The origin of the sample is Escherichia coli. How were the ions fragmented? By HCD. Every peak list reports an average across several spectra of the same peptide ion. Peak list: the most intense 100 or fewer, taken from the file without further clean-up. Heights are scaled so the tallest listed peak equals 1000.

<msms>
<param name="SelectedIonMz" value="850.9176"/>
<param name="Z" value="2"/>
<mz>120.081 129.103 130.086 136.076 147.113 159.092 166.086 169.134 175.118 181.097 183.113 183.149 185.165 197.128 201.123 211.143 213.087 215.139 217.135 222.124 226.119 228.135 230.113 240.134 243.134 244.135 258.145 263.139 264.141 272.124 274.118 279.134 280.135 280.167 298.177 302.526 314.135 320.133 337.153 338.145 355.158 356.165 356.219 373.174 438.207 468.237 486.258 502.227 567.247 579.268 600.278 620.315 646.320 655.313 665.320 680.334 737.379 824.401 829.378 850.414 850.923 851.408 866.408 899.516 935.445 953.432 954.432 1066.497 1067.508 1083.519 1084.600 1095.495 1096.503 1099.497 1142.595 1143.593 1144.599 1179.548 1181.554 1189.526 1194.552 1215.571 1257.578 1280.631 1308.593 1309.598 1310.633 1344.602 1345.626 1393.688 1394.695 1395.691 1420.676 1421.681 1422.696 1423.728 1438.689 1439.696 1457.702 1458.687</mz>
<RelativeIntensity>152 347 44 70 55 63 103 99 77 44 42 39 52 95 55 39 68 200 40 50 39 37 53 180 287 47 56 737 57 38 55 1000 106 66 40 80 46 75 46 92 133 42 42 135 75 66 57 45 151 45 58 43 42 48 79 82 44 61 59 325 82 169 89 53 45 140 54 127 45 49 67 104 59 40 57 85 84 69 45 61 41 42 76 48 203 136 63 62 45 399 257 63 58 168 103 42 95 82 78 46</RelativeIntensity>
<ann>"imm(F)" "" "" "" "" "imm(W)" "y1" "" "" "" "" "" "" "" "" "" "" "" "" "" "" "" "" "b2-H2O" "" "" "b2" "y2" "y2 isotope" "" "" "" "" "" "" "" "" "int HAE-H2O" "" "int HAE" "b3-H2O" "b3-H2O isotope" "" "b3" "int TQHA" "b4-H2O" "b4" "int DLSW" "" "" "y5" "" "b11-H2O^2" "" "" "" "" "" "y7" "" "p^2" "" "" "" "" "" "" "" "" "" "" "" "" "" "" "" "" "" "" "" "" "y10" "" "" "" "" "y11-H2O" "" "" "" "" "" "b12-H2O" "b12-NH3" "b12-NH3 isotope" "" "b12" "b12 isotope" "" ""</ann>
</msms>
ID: EKDLSWITQHAEPF
Certainty: very strong, 99%
Mods: none | Share of listed intensity explained: 29% | Cleavages seen: 7 of 13 | Species: Escherichia coli | Order not shown by the fragments: E1-K2, S5-I7, T8-Q9, H10-E12